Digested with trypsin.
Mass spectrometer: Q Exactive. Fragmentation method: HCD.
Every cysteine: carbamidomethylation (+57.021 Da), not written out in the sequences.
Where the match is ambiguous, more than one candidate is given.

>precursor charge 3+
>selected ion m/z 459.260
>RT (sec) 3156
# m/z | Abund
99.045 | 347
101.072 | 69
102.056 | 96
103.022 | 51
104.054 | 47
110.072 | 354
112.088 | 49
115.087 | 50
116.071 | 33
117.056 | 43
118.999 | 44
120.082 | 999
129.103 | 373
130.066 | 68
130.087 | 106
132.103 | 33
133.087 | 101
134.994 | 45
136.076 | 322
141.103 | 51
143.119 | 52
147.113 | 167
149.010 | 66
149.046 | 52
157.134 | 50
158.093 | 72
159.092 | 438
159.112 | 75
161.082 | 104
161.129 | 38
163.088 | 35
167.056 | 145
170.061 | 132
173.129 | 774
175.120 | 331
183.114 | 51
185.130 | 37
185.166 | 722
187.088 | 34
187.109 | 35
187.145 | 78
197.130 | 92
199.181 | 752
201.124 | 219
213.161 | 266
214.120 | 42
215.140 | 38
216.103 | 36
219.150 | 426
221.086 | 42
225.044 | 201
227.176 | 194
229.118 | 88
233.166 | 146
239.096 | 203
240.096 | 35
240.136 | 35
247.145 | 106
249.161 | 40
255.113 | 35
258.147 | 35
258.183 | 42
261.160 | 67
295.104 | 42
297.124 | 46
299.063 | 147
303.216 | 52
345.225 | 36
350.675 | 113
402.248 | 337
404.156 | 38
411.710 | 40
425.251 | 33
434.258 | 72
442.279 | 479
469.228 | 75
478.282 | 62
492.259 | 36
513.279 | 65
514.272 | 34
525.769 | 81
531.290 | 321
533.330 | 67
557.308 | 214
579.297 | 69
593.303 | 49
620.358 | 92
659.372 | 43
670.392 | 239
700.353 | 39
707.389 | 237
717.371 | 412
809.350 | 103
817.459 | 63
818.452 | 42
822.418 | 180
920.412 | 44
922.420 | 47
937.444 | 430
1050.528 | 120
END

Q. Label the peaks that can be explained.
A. 147.113 is y1 | 303.216 is y2 | 434.258 is y3 | 533.330 is y4 | 620.358 is y5 | 707.389 is y6 | 822.418 is y7 | 411.710 is y7 2+ | 937.444 is y8 | 469.228 is y8 2+ | 1050.528 is y9 | 525.769 is y9 2+ | 213.161 is b2 | 129.103 is y1-H2O | 130.087 is y1-NH3 | 920.412 is y8-NH3 | 185.166 is a2 | 104.054 is imm M | 112.088 is imm R-NH3

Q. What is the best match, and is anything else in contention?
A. VLIIDDSSVMRK [near certain, 99%]

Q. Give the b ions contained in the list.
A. b2.

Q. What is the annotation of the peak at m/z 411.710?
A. At m/z 411.710: y7 2+, corresponding to the last 7 residues (DSSVMRK), charge 2+.

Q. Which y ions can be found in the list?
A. y1, y2, y3, y4, y5, y6, y7, y8 and y9.

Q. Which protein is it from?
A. Chemotaxis protein CheY-like protein (cheY, Q1PXM5, Kuenenia stuttgartiensis), residues 4 to 15.